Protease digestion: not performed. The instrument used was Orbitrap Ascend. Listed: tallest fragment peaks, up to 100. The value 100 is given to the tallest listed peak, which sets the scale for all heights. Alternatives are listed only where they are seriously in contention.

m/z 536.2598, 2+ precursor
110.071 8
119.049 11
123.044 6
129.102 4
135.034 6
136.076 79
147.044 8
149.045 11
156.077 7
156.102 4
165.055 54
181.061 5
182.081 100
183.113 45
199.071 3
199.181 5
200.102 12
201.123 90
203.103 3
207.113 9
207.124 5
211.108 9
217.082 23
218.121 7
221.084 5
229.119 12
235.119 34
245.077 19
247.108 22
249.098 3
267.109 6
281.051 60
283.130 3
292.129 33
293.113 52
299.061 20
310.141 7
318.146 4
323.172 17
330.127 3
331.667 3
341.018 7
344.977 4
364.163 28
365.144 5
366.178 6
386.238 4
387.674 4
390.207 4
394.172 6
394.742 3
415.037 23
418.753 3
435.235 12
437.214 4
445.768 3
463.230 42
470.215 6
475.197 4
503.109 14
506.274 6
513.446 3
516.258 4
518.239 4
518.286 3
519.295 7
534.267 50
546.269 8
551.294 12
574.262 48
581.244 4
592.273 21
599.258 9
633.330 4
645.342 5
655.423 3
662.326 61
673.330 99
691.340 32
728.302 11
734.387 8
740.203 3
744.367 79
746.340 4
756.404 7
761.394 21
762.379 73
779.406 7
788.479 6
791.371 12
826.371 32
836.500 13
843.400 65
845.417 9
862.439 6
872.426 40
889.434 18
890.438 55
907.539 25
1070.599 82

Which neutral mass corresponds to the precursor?
A neutral mass of 1070.505 Da follows from (m/z − 1.00728) × 2.

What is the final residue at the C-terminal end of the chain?
Tyrosine, Y.

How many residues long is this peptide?
Peptide length = 9 residues.

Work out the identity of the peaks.
182.081 is y1 +Y | 310.141 is y2 +Q | 746.340 is y6 | 843.400 is y7 +P | 229.119 is b2 +EV | 463.230 is b4 +PH | 592.273 is b5 +E | 691.340 is b6 +V | 762.379 is b7 +A | 890.438 is b8 +Q | 292.129 is y2-H2O | 293.113 is y2-NH3 | 826.371 is y7-NH3 | 211.108 is b2-H2O | 574.262 is b5-H2O | 673.330 is b6-H2O | 744.367 is b7-H2O | 872.426 is b8-H2O | 437.214 is b8-NH3²⁺ | 201.123 is a2 | 435.235 is a4 | 734.387 is a7 | 862.439 is a8 | 200.102 is int(AQ) | 207.124 is int(PH-CO) | 235.119 is int(PH) | 249.098 is int(HE-H2O) | 267.109 is int(HE) | 364.163 is int(PHE) | 366.178 is int(HEV) | 534.267 is int(PHEVA) | 662.326 is int(PHEVAQ) | 110.071 is imm(H) | 136.076 is imm(Y)

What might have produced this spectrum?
{"EVPHEVAQY": "99%"}

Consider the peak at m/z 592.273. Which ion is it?
What appears at m/z 592.273 is b5, namely the first 5 residues (EVPHE), charge 1+.

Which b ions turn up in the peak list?
b2, b4, b5, b6, b7 and b8.